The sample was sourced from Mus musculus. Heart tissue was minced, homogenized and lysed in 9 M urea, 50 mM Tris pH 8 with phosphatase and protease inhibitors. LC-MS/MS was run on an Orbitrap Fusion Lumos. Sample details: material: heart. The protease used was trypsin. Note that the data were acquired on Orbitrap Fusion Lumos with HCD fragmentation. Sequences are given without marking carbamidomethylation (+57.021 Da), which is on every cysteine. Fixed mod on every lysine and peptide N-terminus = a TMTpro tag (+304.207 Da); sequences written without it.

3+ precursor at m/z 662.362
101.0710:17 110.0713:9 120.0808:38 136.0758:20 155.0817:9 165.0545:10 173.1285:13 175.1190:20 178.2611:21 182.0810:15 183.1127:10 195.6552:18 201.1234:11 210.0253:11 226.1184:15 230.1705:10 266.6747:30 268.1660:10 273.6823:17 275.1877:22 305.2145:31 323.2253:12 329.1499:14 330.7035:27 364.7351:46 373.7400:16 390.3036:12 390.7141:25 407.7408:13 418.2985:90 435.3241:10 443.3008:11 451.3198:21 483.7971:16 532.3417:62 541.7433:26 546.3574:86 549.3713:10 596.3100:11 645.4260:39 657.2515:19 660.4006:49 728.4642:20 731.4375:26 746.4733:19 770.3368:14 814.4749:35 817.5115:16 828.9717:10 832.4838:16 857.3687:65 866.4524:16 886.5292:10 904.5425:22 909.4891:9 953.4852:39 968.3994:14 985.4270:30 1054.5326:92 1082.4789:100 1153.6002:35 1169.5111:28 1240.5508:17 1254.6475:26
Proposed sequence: LNQATVTSNRPGLFY 0.99
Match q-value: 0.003; Termini: one end was not made by the enzyme
Labelled peaks:
y(9)+: 1054.5326
b(1)+: 418.2985
b(2)+: 532.3417
b(3)+: 660.4006
y(8)+: 953.4852
Imm-F: 120.0808
b(5)-H2O+: 814.4749
y(10)+: 1153.6002
tag ion: 305.2145
y(11)+: 1254.6475
b(4)+: 731.4375
Imm-Y: 136.0758
Imm-Q: 101.0710
b(5)+: 832.4838
y(7)+: 866.4524
y(1)+: 182.0810
y(2)+: 329.1499
a(1)+: 390.3036
y(5)+: 596.3100
b(13)++: 828.9717
PGL internal: 268.1660